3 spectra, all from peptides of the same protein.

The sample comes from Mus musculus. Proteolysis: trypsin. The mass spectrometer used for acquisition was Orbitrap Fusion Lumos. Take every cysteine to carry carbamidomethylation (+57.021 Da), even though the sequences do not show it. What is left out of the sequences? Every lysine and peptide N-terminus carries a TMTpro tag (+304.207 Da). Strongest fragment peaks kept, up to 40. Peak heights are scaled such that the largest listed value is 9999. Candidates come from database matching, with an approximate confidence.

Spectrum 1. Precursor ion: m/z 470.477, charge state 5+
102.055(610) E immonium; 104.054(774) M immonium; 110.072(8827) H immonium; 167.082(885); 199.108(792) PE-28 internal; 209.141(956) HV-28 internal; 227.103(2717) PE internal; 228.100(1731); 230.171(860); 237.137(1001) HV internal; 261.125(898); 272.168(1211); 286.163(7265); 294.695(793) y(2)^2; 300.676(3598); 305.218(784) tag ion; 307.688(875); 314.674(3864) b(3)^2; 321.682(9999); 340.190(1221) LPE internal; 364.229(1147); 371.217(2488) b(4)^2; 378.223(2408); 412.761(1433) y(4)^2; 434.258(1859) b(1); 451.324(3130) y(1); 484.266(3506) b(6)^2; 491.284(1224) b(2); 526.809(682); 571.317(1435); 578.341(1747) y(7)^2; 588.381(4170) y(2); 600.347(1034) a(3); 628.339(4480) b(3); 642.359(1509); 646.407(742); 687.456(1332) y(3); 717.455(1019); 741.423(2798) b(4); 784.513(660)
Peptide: EGHLPEILSMIHVHK 99%

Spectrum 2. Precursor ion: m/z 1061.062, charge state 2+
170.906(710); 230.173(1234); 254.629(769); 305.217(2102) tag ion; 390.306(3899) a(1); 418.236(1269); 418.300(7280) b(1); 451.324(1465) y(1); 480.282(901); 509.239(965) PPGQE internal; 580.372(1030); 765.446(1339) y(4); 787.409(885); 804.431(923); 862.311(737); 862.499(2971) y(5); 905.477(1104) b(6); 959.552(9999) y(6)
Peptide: LPSMGDQEPPGQEK 99%

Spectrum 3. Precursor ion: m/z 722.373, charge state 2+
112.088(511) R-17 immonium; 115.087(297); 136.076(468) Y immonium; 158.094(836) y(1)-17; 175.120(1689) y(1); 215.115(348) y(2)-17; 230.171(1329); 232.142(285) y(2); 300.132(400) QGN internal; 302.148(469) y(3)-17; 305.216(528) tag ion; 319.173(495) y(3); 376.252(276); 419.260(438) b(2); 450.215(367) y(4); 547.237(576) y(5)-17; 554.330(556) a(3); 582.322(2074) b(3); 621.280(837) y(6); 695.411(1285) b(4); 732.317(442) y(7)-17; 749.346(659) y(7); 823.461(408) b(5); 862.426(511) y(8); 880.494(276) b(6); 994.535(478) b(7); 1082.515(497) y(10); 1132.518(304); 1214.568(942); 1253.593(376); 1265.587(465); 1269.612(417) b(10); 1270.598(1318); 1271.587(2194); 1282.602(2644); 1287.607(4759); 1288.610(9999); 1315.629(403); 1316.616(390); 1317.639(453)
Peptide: GGYLQGNMSGR 99%

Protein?
Cystine/glutamate transporter (Slc7a11, Q9WTR6).

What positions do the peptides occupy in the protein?
GGYLQGNMSGR (13-23), LPSMGDQEPPGQEK (24-37), EGHLPEILSMIHVHK (348-362).

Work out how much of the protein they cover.
40 of the 502 residues, or 8%.